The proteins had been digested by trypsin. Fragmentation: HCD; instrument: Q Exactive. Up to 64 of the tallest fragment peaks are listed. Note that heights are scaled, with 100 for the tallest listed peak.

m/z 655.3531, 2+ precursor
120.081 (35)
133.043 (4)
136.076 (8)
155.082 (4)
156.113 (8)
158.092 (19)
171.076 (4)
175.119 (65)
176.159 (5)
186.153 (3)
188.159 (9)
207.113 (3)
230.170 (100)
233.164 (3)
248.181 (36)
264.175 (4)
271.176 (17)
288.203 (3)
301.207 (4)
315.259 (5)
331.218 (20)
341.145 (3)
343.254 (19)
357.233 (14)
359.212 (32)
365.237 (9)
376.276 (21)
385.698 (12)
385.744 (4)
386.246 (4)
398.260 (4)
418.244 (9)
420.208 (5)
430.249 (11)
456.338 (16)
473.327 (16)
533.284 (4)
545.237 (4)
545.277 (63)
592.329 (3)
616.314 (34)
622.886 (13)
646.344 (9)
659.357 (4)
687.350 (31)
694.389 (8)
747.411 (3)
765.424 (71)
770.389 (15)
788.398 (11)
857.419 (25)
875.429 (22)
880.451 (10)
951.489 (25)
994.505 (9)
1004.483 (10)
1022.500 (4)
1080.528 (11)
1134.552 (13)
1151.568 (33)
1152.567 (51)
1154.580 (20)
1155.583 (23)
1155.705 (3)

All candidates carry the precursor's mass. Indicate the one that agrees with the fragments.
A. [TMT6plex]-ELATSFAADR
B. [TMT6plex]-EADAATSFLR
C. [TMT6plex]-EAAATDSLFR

B
Matched b and y ions: 3 for A, 14 for B and 7 for C.

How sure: very strong
Explained peaks: {"230.170": "whole tag", "765.424": "y7+", "175.119": "y1+", "545.277": "b3+", "120.081": "imm(F)", "616.314": "b4+", "359.212": "b1+", "687.350": "b5+", "951.489": "y9+", "857.419": "b7-H2O+", "875.429": "b7+", "331.218": "a1+", "158.092": "y1-NH3+", "271.176": "y2-NH3+", "770.389": "b6-H2O+", "788.398": "b6+", "430.249": "b2+", "1004.483": "b8-H2O+", "880.451": "y8+", "418.244": "y3-NH3+", "646.344": "prec-H2O++", "994.505": "a8+", "694.389": "y6+", "1022.500": "b8+", "659.357": "a5+", "747.411": "y7-H2O+", "288.203": "y2+"}